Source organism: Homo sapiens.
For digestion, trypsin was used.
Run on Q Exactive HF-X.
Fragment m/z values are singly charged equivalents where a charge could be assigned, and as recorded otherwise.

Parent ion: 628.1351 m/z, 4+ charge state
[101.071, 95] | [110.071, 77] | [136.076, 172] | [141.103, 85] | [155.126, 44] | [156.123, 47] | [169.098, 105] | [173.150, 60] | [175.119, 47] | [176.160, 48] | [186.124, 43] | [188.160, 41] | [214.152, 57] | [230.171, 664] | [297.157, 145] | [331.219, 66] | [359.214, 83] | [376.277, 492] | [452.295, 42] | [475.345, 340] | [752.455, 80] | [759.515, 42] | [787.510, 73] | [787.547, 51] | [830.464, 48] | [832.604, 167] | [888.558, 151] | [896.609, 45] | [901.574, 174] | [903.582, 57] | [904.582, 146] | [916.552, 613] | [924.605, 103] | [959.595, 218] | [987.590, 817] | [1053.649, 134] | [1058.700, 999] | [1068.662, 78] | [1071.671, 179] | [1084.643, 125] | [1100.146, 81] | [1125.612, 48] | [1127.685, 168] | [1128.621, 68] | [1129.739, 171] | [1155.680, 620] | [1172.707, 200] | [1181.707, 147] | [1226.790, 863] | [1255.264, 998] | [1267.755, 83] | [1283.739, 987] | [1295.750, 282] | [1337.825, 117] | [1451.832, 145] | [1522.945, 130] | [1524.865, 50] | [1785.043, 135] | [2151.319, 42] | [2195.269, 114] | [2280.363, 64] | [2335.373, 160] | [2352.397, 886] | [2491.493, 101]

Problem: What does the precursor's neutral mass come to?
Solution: In daltons, 2508.511, from (m/z − 1.00728) × 4.

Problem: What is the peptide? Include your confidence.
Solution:
  [TMT6plex]-EAK[TMT6plex]EAPAQPAPEK[TMT6plex]VK[TMT6plex], secure

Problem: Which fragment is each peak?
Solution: 101.07 (imm Q), 141.10 (internal AP-CO), 169.10 (internal AP), 230.17 (cleaved tag), 297.16 (internal PAQ), 331.22 (a1+), 359.21 (b1+), 376.28 (y1+), 475.35 (y2+), 752.46 (internal PAPEK[TMT6plex]), 759.52 (a3+), 787.51 (b3+), 830.46 (b12-H2O++), 832.60 (y3+), 888.56 (a4+), 916.55 (b4+), 959.60 (a5+), 987.59 (b5+), 1058.70 (y5+), 1084.64 (b6+), 1127.69 (a7+), 1129.74 (y6+), 1155.68 (b7+), 1226.79 (y7+), 1255.26 (parent++), 1283.74 (b8+), 1337.83 (y8-NH3+), 1451.83 (b10+), 1522.95 (y10+), 2151.32 (y14+)

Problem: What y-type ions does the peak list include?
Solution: y1, y2, y3, y5, y6, y7, y10 and y14.

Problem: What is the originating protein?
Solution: Splicing factor 3A subunit 2 (SF3A2, Q15428), residues 89 to 103.